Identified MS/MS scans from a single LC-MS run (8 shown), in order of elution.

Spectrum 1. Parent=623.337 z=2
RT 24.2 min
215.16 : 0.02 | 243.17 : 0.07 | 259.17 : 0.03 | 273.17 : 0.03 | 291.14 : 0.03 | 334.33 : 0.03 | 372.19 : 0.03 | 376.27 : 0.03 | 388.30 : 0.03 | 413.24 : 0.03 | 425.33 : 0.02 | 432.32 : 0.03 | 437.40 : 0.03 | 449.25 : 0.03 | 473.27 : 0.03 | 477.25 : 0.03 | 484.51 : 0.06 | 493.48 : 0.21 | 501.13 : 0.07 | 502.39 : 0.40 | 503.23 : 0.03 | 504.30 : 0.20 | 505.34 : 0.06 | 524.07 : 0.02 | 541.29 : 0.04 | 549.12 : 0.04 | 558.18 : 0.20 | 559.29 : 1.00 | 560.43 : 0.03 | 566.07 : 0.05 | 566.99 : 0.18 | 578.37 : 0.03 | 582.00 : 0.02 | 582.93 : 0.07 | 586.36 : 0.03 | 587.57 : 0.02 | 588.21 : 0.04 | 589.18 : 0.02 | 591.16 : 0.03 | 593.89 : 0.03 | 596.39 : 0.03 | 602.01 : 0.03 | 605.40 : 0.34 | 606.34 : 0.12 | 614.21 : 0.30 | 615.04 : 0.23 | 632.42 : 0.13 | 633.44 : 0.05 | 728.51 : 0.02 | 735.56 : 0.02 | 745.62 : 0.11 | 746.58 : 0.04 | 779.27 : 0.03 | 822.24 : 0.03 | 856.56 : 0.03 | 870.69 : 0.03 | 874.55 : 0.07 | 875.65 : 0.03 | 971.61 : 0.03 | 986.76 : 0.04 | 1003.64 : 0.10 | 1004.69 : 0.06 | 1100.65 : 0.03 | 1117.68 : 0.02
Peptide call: IEEEIKGATQK (0.99)
Annotated peaks:
215.16,a2+
243.17,b2+
372.19,b3+
376.27,y3+
473.27,a4+
493.48,y9-H2O++
502.39,y9++
504.30,y5+
505.34,y5+ isotope
566.99,y10++
586.36,a5+
596.39,b5-H2O+
632.42,y6+
633.44,y6+ isotope
728.51,y7-NH3+
745.62,y7+
746.58,y7+ isotope
856.56,y8-H2O+
874.55,y8+
875.65,y8+ isotope
971.61,b9+
1003.64,y9+
1004.69,y9+ isotope

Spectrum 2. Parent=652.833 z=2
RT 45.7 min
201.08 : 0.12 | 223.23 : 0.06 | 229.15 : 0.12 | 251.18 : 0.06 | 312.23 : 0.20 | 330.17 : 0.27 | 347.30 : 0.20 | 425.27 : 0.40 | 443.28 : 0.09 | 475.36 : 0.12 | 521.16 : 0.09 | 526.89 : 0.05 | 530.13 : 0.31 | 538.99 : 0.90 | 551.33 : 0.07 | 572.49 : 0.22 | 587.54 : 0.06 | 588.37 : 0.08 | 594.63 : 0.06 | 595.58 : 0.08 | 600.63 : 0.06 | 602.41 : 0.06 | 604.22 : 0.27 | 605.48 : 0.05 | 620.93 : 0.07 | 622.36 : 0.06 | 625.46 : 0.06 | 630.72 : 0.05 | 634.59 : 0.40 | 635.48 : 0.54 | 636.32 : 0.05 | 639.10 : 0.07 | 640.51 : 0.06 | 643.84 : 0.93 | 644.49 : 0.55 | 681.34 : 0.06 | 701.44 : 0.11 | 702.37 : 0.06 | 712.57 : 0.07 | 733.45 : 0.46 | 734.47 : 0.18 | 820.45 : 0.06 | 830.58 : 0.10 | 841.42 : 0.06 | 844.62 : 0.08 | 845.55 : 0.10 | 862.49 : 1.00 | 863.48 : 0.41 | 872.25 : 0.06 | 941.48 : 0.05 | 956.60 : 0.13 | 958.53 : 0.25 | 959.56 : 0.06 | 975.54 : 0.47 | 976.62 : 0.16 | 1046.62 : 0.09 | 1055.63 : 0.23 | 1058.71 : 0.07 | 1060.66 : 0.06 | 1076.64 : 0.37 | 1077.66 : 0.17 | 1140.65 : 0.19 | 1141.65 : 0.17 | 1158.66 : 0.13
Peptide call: DLTLEEEQSIK (0.99)
Annotated peaks:
201.08,a2+
229.15,b2+
312.23,b3-H2O+
330.17,b3+
347.30,y3+
425.27,b4-H2O+
443.28,b4+
475.36,y4+
538.99,y9++
572.49,b5+
595.58,y10++
643.84,precursor-H2O++
701.44,b6+
702.37,b6+ isotope
733.45,y6+
734.47,y6+ isotope
830.58,b7+
845.55,y7-NH3+
862.49,y7+
863.48,y7+ isotope
941.48,b8-NH3+
958.53,b8+
959.56,b8+ isotope
975.54,y8+
976.62,y8+ isotope
1058.71,y9-H2O+
1076.64,y9+
1077.66,y9+ isotope
1140.65,b10-H2O+
1141.65,b10-H2O+ isotope
1158.66,b10+

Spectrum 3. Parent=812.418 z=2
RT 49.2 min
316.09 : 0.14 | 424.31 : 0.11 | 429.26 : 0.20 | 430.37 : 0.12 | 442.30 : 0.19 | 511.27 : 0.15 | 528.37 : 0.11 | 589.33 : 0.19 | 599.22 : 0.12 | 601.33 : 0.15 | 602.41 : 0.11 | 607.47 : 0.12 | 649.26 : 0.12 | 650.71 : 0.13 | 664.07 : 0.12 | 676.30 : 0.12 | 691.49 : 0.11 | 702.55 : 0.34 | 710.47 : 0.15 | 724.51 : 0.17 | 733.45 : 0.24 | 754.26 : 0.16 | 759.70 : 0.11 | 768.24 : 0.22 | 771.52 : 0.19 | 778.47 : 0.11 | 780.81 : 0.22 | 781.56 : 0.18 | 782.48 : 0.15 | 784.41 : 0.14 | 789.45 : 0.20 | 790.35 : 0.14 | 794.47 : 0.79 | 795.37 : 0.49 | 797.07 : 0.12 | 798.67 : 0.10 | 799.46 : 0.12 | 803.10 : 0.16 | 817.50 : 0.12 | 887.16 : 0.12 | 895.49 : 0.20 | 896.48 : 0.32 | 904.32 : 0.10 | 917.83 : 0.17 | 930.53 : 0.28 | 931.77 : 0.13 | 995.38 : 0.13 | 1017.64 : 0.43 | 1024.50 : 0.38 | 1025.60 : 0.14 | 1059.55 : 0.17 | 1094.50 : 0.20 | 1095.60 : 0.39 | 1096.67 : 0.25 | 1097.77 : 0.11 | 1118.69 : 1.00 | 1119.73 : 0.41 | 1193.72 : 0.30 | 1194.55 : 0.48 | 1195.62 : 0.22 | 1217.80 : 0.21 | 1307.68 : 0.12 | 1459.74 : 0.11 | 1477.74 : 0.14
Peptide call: GTTM(ox)VTSIDTGGNLLK (0.99)
Annotated peaks:
589.33,b6-H2O+
601.33,y6+
607.47,b6+
676.30,b7-H2O+
702.55,y7+
733.45,y14++
789.45,b8-H2O+
799.46,y8-H2O+
817.50,y8+
930.53,y9+
1017.64,y10+
1118.69,y11+
1119.73,y11+ isotope
1217.80,y12+
1459.74,b15-H2O+
1477.74,b15+

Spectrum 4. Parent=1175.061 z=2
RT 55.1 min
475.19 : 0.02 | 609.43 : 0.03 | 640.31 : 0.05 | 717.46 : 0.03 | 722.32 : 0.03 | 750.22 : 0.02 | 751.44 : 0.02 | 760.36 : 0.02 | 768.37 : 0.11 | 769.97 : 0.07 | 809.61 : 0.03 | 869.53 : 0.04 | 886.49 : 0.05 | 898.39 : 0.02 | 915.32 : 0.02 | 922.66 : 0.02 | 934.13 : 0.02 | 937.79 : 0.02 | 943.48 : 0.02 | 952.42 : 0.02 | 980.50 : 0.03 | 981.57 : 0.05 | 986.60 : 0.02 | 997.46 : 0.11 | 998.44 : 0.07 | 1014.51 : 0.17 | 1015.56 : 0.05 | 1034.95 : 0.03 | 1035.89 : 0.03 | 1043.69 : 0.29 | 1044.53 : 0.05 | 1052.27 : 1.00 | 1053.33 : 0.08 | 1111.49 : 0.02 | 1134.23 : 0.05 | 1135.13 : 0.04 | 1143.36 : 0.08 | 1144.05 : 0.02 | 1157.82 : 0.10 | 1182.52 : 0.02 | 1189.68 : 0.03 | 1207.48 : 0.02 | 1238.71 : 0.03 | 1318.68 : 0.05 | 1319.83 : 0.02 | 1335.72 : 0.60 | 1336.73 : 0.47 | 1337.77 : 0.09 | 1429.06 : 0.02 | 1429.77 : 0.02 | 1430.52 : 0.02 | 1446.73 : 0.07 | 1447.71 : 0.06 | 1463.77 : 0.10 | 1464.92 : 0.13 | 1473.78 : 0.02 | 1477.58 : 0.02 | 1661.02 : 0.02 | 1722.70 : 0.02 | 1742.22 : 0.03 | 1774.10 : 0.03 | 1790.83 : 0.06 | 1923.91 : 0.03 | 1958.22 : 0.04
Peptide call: M(ox)VPNTNNVQPGGNNSSLSFLDK (0.90)
Annotated peaks:
609.43,y5+
722.32,y6+
809.61,y7+
869.53,b8-NH3+
886.49,b8+
986.60,a9+
997.46,b9-NH3+
998.44,b9-NH3+ isotope
1014.51,b9+
1015.56,b9+ isotope
1052.27,y20++
1111.49,b10+
1238.71,y12+
1318.68,y13-NH3+
1319.83,y13-NH3+ isotope
1335.72,y13+
1336.73,y13+ isotope
1446.73,y14-NH3+
1447.71,y14-NH3+ isotope
1463.77,y14+
1790.83,y17+

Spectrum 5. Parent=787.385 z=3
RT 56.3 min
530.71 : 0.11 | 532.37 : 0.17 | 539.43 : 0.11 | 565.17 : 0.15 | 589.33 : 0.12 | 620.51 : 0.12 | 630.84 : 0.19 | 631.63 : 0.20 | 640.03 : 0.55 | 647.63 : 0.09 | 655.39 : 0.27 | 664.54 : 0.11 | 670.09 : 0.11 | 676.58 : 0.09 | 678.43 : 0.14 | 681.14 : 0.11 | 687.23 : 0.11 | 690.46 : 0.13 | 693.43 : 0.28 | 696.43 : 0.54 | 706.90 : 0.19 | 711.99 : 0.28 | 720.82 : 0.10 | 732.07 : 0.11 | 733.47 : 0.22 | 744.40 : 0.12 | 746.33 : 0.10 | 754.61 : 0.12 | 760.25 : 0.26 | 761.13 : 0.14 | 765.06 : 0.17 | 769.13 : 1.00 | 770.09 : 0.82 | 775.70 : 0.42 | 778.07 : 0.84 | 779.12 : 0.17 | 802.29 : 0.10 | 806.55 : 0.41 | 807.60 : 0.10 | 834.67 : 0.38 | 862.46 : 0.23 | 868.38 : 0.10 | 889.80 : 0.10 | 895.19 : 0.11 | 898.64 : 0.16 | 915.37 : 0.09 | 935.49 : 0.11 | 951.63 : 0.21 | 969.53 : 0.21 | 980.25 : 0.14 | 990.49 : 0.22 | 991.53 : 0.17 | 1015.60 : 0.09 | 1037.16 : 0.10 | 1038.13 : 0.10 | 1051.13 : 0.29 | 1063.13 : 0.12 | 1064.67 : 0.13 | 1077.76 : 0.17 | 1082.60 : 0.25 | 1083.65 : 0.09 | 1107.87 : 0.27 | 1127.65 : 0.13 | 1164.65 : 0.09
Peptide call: SSINYQIYINSSQENSSNALK (0.99)
Annotated peaks:
532.37,y5+
539.43,y10++
640.03,y12++
693.43,b6+
696.43,y13++
733.47,y7+
778.07,y14++
806.55,b7+
807.60,b7+ isotope
834.67,y15++
862.46,y8+
898.64,y16++
969.53,b8+
980.25,y17++
990.49,y9+
991.53,y9+ isotope
1015.60,b18++
1037.16,y18++
1051.13,b19++
1082.60,b9+
1083.65,b9+ isotope
1164.65,y11+

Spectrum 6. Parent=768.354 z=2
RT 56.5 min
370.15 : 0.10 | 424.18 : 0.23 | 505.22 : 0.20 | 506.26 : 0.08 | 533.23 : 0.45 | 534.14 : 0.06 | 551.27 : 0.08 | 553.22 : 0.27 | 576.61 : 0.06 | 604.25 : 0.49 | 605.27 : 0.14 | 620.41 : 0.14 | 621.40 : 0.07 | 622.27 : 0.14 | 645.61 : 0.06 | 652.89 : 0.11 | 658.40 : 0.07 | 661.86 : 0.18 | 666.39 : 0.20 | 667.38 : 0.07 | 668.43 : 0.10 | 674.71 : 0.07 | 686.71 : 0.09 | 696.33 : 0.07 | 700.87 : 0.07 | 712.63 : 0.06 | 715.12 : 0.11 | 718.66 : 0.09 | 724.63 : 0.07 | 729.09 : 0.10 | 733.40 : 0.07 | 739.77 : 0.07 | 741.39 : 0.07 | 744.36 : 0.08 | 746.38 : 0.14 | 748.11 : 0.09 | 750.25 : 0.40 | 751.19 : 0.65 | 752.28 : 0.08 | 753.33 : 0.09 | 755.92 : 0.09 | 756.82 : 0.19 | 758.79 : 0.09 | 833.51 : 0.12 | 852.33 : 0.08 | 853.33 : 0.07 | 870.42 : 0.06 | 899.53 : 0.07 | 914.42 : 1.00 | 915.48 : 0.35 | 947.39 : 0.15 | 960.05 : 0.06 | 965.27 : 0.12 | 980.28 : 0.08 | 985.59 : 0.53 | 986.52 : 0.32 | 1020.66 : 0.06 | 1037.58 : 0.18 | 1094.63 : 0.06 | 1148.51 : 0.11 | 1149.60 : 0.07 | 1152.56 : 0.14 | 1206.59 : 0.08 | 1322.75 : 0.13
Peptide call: ESGGGYAFTLENYK (0.90)
Annotated peaks:
370.15,b5-H2O+
424.18,y3+
533.23,b6-H2O+
551.27,b6+
553.22,y4+
604.25,b7-H2O+
605.27,b7-H2O+ isotope
622.27,b7+
666.39,y5+
667.38,y5+ isotope
741.39,a8+
852.33,b9-H2O+
870.42,b9+
914.42,y7+
915.48,y7+ isotope
985.59,y8+
986.52,y8+ isotope
1148.51,y9+
1149.60,y9+ isotope

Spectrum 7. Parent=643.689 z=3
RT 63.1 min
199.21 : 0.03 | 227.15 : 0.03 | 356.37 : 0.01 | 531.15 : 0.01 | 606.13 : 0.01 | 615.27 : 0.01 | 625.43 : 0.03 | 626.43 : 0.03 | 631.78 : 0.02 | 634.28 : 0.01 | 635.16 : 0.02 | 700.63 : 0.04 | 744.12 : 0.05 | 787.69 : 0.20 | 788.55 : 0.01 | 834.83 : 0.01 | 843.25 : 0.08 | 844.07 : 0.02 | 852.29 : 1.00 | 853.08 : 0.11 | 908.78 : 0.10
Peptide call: IIESSLNEVDKGLIEAAK (0.90)
Annotated peaks:
199.21,a2+
227.15,b2+
625.43,b6-H2O+
700.63,y13++
744.12,y14++
787.69,y15++
843.25,y16-H2O++ or y16-NH3++
852.29,y16++
908.78,y17++

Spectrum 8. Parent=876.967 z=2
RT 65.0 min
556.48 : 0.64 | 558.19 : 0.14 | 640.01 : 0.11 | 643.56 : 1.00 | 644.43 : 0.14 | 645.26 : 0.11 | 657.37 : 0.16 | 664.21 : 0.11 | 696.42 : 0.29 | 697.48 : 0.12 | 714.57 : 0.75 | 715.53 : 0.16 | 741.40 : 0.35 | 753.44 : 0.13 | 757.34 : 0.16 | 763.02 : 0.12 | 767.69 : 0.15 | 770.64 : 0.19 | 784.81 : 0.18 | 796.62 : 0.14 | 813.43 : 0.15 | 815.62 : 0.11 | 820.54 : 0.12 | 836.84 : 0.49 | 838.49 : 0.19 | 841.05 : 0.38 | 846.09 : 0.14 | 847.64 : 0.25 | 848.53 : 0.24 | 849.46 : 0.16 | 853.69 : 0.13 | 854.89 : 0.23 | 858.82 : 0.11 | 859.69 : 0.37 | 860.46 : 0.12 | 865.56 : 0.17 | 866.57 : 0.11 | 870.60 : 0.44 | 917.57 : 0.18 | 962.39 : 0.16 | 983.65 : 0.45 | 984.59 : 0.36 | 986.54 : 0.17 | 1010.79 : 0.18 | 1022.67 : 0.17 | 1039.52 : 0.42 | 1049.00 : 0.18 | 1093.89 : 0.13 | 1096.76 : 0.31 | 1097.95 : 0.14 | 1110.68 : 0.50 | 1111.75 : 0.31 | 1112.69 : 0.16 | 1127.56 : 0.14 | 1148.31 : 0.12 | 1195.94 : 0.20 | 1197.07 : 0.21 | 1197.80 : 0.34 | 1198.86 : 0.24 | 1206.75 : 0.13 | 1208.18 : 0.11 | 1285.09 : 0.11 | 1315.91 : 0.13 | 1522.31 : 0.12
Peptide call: NNDDVVILGVASPNLGR (0.99)
Annotated peaks:
556.48,y5+
643.56,y6+
644.43,y6+ isotope
657.37,b6+
714.57,y7+
715.53,y7+ isotope
753.44,b7-NH3+
770.64,b7+
796.62,y8-NH3+
865.56,b8-H2O+
870.60,y9+
983.65,y10+
984.59,y10+ isotope
1022.67,b10-NH3+
1096.76,y11+
1097.95,y11+ isotope
1110.68,b11+
1111.75,b11+ isotope
1195.94,y12+
1197.80,b12+
1198.86,b12+ isotope

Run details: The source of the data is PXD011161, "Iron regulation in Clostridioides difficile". Sample species: Clostridioides difficile 050-P50-2011. Sample details: material: cells (cytoplasmic proteome); genotype: wild type; treatment: high iron; dose: 15 µM iron; time: exponential growth phase; medium: Clostridium difficile minimal medium (CDMM). Digestion: trypsin. Spectra from LTQ Orbitrap Elite, fragmentation method CID. Fragment masses are of low resolution, good to about 0.5 m/z.